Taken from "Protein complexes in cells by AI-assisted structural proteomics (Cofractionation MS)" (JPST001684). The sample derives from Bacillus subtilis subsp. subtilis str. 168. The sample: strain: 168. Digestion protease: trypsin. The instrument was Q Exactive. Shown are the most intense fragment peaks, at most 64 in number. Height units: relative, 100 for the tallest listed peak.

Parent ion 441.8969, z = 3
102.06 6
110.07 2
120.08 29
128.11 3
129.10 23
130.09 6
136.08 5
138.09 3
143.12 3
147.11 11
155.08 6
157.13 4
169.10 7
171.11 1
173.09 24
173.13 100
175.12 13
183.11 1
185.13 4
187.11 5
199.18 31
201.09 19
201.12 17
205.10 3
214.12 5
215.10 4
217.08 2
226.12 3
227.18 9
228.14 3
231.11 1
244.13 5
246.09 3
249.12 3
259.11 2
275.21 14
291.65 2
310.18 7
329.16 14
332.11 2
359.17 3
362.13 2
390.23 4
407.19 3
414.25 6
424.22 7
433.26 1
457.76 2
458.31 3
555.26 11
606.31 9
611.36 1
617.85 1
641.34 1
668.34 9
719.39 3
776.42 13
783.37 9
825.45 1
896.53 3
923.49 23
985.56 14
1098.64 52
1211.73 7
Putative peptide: SLAEFGLSEDKK
Certainty: secure
Modified residues: none; Chemical formula: C58H94N14O21; Share of listed intensity explained: 45%; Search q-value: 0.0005; Protein: UDP-N-acetylglucosamine--N-acetylmuramyl-(pentapeptide) pyrophosphoryl-undecaprenol N-acetylglucosamine transferase (murG, P37585); Protein positions: 176-187; Protein's organism: Bacillus subtilis
Fragment annotation: E immonium 102.06 | F immonium 120.08 | y(1)-H2O 129.10 | y(1)-NH3 130.09 | y(1) 147.11 | a(2) 173.13 | b(2)-H2O 183.11 | y(3)-NH3^2+ 187.11 | b(2) 201.12 | y(2) 275.21 | internal SED 332.11 | y(3) 390.23 | y(5) 606.31 | y(6) 719.39 | y(7) 776.42 | y(8) 923.49